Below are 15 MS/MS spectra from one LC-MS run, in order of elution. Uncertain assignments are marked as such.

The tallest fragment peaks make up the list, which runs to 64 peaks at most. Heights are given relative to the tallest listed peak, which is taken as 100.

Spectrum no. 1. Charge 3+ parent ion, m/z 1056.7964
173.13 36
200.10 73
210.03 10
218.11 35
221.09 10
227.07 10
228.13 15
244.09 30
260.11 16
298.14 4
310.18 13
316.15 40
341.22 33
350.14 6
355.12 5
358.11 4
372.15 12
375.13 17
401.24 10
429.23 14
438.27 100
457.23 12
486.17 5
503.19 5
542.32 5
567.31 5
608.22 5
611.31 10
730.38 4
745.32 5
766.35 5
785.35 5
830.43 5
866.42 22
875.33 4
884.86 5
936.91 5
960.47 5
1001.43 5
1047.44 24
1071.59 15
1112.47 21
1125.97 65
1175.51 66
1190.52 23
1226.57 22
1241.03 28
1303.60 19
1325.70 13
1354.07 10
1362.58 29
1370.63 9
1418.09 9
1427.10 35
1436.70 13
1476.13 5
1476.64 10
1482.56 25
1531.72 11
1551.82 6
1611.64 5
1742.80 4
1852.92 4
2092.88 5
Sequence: YGEEEGSTFHETDERPIDSAVMQDQVQA
Estimated confidence: 90%
Runners-up: none
Organism: Salmo salar | Specificity: one end was not made by the enzyme
Peak labels:
200.10	y2-H2O+
1175.51	b21++
1125.97	b20++
316.15	internal-IDS
218.11	y2+
1362.58	b24++
1241.03	b22++
1482.56	b13+
375.13	internal-MQD
372.15	internal-QDQ
221.09	b2+
1476.64	b26++ M+1
1418.09	b25-NH3++
350.14	b3+
2092.88	b18+
503.19	internal-MQDQ
608.22	b5+
1476.13	b26++
298.14	internal-IDS-H2O

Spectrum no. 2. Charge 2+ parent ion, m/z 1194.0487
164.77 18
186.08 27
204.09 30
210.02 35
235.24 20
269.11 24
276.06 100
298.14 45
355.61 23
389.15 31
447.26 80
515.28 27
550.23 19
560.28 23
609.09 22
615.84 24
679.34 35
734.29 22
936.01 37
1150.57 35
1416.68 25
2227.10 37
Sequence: DC[Carbamidomethyl]LANNGLDYTGDLSVTMN[Deamidated]GKK
Estimated confidence: 40%
Runners-up: none
Peak labels:
276.06	b2+
447.26	y4+
1150.57	y11+
679.34	y6+
389.15	b3+

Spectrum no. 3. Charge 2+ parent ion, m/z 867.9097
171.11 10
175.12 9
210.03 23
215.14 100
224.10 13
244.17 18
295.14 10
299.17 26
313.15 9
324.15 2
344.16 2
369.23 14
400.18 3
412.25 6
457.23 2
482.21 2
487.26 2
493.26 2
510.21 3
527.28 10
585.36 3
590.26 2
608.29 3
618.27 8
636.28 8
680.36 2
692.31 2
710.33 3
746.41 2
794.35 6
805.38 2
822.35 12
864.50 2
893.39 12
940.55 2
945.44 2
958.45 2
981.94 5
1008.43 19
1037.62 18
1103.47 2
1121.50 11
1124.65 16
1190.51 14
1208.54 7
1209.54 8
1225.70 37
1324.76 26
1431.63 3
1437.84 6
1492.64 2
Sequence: TYFSHWADLSPGSAPV
Estimated confidence: 90%
Runners-up: none
Specificity: one end was not made by the enzyme
Peak labels:
215.14	y2+
1008.43	b8+
1190.51	b10-H2O+
893.39	b7+
822.35	b6+
1121.50	b9+
527.28	y6+
313.15	internal-PGSA
1209.54	b10+ M+1
618.27	b5-H2O+
636.28	b5+
1208.54	b10+
608.29	a5+
510.21	internal-HWAD
1431.63	b13-H2O+
1103.47	b9-H2O+
324.15	internal-HW
482.21	internal-SHWA

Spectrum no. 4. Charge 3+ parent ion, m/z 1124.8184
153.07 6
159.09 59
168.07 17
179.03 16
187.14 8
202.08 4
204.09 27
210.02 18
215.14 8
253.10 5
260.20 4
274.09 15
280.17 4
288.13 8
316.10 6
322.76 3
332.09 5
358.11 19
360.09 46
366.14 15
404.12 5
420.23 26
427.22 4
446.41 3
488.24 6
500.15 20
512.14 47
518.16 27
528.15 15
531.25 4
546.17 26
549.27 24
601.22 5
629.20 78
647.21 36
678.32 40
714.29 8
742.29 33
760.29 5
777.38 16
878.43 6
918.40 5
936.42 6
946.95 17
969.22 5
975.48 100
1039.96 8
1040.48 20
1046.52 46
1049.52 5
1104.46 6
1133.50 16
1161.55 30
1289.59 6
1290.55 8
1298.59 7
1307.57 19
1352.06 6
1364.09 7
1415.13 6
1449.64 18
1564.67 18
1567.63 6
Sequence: C[Pyro-carbamidomethyl]DTWTINSFADGESKIDC[Carbamidomethyl]QDAPTVEEC[Carbamidomethyl]IK
Estimated confidence: 70%
Runners-up: none
Peak labels:
975.48	y8+
629.20	b5-H2O+
159.09	Imm-W
1046.52	y9+
360.09	b3+
678.32	y5+
647.21	b5+
742.29	b6-H2O+
1161.55	y10+
546.17	b4+
420.23	y3+
549.27	y4+
1564.67	y13+
1449.64	y12+
946.95	y16++
777.38	y6+
528.15	b4-H2O+
215.14	internal-TI
1039.96	y18++
187.14	internal-TI-CO
288.13	internal-TW
1298.59	y23-NH3++
488.24	y8++
1289.59	y11+
878.43	y7+
332.09	a3+
760.29	b6+
427.22	internal-PTVE
202.08	internal-NS
260.20	y2+
531.25	y4-H2O+

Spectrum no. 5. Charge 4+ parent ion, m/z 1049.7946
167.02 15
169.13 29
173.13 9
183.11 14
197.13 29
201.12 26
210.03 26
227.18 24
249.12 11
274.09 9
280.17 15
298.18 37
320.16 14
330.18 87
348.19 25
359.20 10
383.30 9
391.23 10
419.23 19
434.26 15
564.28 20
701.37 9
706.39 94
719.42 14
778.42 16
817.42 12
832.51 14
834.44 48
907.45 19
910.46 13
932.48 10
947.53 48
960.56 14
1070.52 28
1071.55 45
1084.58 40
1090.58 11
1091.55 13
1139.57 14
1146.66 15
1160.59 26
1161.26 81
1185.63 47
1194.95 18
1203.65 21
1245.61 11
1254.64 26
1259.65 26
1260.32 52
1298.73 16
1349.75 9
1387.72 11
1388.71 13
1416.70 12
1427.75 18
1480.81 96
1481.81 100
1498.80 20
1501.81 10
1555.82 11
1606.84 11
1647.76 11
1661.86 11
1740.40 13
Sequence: VTFAPVTPGDTPQRPLQLPMTTNAYAEITHLQPGTLYR at M+1
Estimated confidence: 50%
Runners-up: VTFAPVTPGDTPQRPLQLPMTTN[Deamidated]AYAEITHLQPGTLYR - 25%
The 1 Da shift has two readings: isotope or deamidation.
Peak labels for the first candidate:
706.39	y6+
330.18	b3-H2O+
834.44	y7+
947.53	y8+
1185.63	y10+
1084.58	y9+
298.18	internal-PVT
169.13	internal-PV-CO
197.13	internal-PV
1160.59	y31+++
201.12	b2+
1259.65	y22++
348.19	b3+
1498.80	y13+
419.23	b4+
1427.75	y12+
1298.73	y11+
280.17	internal-PVT-H2O
183.11	b2-H2O+
320.16	internal-TFA
1740.40	y31++
817.42	y7-NH3+
249.12	internal-TF
1661.86	y14+
391.23	a4+
173.13	a2+

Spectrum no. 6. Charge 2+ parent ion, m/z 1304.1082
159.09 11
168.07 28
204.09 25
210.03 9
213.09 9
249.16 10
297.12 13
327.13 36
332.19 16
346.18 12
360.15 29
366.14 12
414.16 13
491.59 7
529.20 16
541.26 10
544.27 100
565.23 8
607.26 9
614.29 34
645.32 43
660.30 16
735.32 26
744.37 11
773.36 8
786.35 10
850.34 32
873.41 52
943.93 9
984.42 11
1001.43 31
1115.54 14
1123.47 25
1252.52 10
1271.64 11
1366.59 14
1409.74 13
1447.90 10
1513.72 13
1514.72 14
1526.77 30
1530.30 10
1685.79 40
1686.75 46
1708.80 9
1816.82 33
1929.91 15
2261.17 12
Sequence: EGQSYLLMGDTANLIQSGDRFEY
Estimated confidence: 90%
Runners-up: none
Organism: Salmo salar | Specificity: one end was not made by the enzyme
Peak labels:
1685.79	y15+
614.29	y4+
1816.82	y16+
1001.43	y8+
660.30	b6-H2O+
1929.91	y17+
1514.72	y13+ M+1
1513.72	y13+
297.12	b3-H2O+
984.42	y8-NH3+
786.35	y6+
565.23	b5+

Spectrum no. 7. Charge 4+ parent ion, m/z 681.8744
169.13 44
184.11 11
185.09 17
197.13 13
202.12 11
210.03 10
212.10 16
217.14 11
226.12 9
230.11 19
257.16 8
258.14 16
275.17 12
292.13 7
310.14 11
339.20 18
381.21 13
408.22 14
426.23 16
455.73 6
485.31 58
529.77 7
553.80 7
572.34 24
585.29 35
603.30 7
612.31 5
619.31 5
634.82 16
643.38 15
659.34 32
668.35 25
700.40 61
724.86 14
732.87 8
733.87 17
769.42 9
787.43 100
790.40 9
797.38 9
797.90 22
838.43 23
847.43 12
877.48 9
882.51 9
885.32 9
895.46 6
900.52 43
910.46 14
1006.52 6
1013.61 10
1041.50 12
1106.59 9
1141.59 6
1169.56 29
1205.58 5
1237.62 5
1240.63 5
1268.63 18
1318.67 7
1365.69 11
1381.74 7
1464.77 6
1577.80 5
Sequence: QTPVPEEGREVLM[Oxidation]QVILSGASPLQK at M+2
Estimated confidence: 45%
Runners-up: QTPVPEEGREVLM[Oxidation]QVLLSGASPLQK at M+2 - 45%
The sequence fits with Ile and with Leu.
Peak labels for the first candidate:
787.43	y8+
700.40	y7+
485.31	y4+
169.13	internal-PV-CO
900.52	y9+
659.34	b12-H2O++
668.35	b12++
572.34	y5+
230.11	b2+
339.20	internal-PLQ
185.09	internal-SP
212.10	b2-H2O+
258.14	y2-NH3+
426.23	b4+
643.38	y6+
408.22	b4-H2O+
197.13	internal-PV
275.17	y2+
310.14	b3-NH3+
202.12	a2+
1013.61	y10+
797.38	b14-NH3++
882.51	y9-H2O+
769.42	y8-H2O+
257.16	y2-H2O+
1318.67	b12-NH3+
603.30	b11-NH3++
1205.58	b11-NH3+

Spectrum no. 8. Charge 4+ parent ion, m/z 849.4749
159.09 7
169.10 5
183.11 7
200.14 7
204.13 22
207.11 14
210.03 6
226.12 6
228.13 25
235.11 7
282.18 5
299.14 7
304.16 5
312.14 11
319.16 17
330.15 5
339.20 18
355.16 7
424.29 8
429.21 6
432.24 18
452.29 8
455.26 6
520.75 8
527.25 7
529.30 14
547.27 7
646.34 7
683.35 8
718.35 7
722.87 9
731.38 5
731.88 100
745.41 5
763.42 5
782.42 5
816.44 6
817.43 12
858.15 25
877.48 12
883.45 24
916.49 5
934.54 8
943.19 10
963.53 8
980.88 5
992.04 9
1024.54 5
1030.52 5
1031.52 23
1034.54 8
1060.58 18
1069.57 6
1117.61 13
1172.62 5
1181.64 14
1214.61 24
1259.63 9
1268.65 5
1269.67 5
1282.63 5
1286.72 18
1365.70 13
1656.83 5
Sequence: INLNLGPTPIQ[Deamidated]IHDLTYMFLSRGQLVKVGR
Estimated confidence: 45%
Runners-up: INLNLGPTPIQIHDLTYMFLSRGQLVKVGR at M+1 - 30%
The 1 Da shift has two readings: isotope or deamidation.
Peak labels for the first candidate:
858.15	y22+++
228.13	b2+
1286.72	y22++
1060.58	y18++
1181.64	y20++
943.19	y25+++
992.04	y17++
934.54	y16++
200.14	a2+
455.26	b4+
1172.62	y20-H2O++
980.88	y26+++

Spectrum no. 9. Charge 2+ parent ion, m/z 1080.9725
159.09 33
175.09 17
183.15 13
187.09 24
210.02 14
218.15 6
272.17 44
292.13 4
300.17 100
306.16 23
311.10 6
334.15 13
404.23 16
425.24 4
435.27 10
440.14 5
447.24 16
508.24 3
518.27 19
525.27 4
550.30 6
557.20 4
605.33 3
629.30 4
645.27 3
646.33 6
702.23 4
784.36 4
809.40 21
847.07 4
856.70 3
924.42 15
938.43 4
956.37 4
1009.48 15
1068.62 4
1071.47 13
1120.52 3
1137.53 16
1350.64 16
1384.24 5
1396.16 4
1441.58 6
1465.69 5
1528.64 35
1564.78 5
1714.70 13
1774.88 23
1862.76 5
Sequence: LWFWSD[Dehydrated]GSEFDYQNWAK
Estimated confidence: 60%
Runners-up: LWFWSDGSE[Dehydrated]FDYQNWAK - 15%; LWFWSDGS[Dehydrated]EFDYQNWAK - 10%
Same sequence; the site is what is uncertain.
Peak labels for the first candidate:
300.17	b2+
272.17	a2+
1528.64	y13+
159.09	Imm-W
306.16	internal-WF-CO
809.40	y6+
518.27	y4+
447.24	b3+
404.23	y3+
924.42	y7+
1714.70	y14+
334.15	internal-WF
646.33	y5+
218.15	y2+
629.30	y5-NH3+

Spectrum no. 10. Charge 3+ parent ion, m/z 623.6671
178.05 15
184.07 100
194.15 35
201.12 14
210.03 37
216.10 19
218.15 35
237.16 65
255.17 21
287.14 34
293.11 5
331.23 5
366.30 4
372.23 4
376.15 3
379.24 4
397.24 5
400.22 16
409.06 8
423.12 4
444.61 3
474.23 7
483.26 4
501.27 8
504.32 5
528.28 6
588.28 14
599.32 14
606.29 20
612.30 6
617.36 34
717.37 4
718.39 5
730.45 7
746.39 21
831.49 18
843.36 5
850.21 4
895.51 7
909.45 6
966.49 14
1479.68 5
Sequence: [Delta:H(2)C(2)]-EKLMAFYETISQAIKA
Estimated confidence: 85%
Runners-up: none
Organism: Salmo salar
Peak labels:
218.15	y2+
287.14	internal-SQA
617.36	y6+
746.39	b6+
831.49	y8+
400.22	internal-ISQA
599.32	b5+
201.12	y2-NH3+
730.45	y7+
909.45	b7+
528.28	b4+
397.24	b3+
331.23	y3+
379.24	b3-H2O+

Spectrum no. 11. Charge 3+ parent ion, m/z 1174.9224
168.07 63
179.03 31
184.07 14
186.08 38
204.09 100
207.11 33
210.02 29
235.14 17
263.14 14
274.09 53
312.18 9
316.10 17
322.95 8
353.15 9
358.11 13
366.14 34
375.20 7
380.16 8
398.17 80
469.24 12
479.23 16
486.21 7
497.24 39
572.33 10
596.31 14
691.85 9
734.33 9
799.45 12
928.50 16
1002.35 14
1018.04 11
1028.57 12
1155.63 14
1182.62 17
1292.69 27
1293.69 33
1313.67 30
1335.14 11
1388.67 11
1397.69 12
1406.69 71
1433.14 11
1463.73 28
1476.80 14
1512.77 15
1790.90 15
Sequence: SFYVVLGEFDTEVKDGQ[Deamidated]EAIHQVEQVFIHR at M+2
Estimated confidence: 80%
Runners-up: SFYVVLGEFDTEVKDGQEAIHQVEQVFIHR at M+3 - 10%
The 1 Da shift has two readings: isotope or deamidation.
Organism: Salmo salar
Peak labels for the first candidate:
398.17	b3+
1406.69	y24++
497.24	b4+
207.11	a2+
1293.69	y10+ M+1
1313.67	y22++
1292.69	y10+
235.14	internal-YV-CO
479.23	b4-H2O+
928.50	y7+
1512.77	y26++
1155.63	y9+
1476.80	y12+
596.31	b5+
263.14	internal-YV
799.45	y6+
469.24	a4+
1397.69	y24-H2O++
1018.04	y17++
572.33	y4+
312.18	y2+
380.16	b3-H2O+
375.20	internal-QVF

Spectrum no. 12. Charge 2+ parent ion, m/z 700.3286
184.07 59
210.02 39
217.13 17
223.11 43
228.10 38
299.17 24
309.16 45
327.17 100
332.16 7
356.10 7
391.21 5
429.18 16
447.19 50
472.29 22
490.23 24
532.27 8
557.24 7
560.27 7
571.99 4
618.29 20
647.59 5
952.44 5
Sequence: [Delta:H(2)C(2)]-NSVYQPFSDIFG
Estimated confidence: 40%
Runners-up: none
Peak labels:
327.17	b3+
447.19	internal-PFSD
309.16	b3-H2O+
223.11	y2+
228.10	b2+
490.23	b4+
299.17	a3+
618.29	b5+
560.27	internal-PFSDI
332.16	internal-PFS

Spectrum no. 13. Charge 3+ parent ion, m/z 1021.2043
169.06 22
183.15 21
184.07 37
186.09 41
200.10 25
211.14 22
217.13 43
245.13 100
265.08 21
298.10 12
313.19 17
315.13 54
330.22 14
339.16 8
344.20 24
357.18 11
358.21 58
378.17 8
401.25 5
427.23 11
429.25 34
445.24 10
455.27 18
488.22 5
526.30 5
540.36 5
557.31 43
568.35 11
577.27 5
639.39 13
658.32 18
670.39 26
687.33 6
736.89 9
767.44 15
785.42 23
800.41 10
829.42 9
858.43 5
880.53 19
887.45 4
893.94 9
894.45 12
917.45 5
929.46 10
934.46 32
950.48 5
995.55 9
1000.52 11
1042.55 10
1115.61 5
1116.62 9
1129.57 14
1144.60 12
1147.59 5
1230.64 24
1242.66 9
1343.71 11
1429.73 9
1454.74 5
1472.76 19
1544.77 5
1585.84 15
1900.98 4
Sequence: NAEPFVTVSDKQIDIEIP[Oxidation]IPFIAQLDM at M+2
Estimated confidence: 85%
Runners-up: none
Organism: Salmo salar
Peak labels:
358.21	internal-IPF
315.13	b3+
557.31	internal-PFIAQ
186.09	b2+
429.25	internal-PFIA
934.46	y8+
670.39	internal-PFIAQL
344.20	internal-PFV
169.06	b2-NH3+
265.08	y2+
658.32	b6+
313.19	internal-IAQ
894.45	b16++ M+1
298.10	b3-NH3+
357.18	internal-QID
445.24	internal-PFVT
893.94	b16++
1429.73	b13+
1242.66	y22-NH3++
829.42	b15++
378.17	y3+
858.43	b8+
950.48	b17++
488.22	y4-H2O+
577.27	y5+

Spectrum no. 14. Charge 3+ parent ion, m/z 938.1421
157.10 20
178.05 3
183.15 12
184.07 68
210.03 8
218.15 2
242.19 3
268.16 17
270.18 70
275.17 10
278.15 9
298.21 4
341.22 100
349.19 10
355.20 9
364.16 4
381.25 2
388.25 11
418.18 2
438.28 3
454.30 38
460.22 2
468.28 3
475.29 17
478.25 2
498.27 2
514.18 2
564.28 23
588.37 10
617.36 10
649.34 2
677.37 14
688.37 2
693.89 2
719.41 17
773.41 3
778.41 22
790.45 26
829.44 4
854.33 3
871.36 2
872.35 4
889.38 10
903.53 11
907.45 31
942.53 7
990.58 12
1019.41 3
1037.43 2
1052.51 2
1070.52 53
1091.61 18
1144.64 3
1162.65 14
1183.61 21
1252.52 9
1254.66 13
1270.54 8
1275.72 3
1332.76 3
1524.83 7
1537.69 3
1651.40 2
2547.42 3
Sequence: AN[Deamidated]TENMNIFFSPLGIATSLAMLSLGAK
Estimated confidence: 60%
Runners-up: ANTEN[Deamidated]MNIFFSPLGIATSLAMLSLGAK - 30%; ANTENMN[Deamidated]IFFSPLGIATSLAMLSLGAK - 5%
Same sequence; the site is what is uncertain.
Organism: Salmo salar
Peak labels for the first candidate:
790.45	y8+
1091.61	y11+
475.29	y5+
268.16	internal-PLG
719.41	y7+
1162.65	y12+
1254.66	y24-NH3++
903.53	y9+
388.25	y4+
588.37	y6+
275.17	y3+
889.38	b8+
1252.52	b11-H2O+
355.20	internal-SPLG
1270.54	b11+
872.35	b8-NH3+
1537.69	b14+
1144.64	y12-H2O+
1332.76	y14+
1275.72	y13+
1019.41	b9-NH3+
381.25	internal-PLGI
514.18	b5-NH3+
218.15	y2+
871.36	b8-H2O+

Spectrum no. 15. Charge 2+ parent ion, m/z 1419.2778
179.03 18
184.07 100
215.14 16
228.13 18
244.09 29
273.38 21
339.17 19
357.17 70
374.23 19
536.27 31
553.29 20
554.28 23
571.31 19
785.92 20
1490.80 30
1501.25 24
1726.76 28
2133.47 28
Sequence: QDLITLTQVYAVSLEDLEAFLVNLK at M+2
Estimated confidence: 60%
Runners-up: none
Peak labels:
357.17	b3+
1490.80	y13+
244.09	b2+
554.28	b5-NH3+
553.29	b5-H2O+
339.17	b3-H2O+
374.23	y3+
571.31	b5+
228.13	internal-QV

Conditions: Taxonomy: Salmo salar. Conditions of this sample: material: blood plasma. Proteins were digested with trypsin. These spectra were measured on Q Exactive.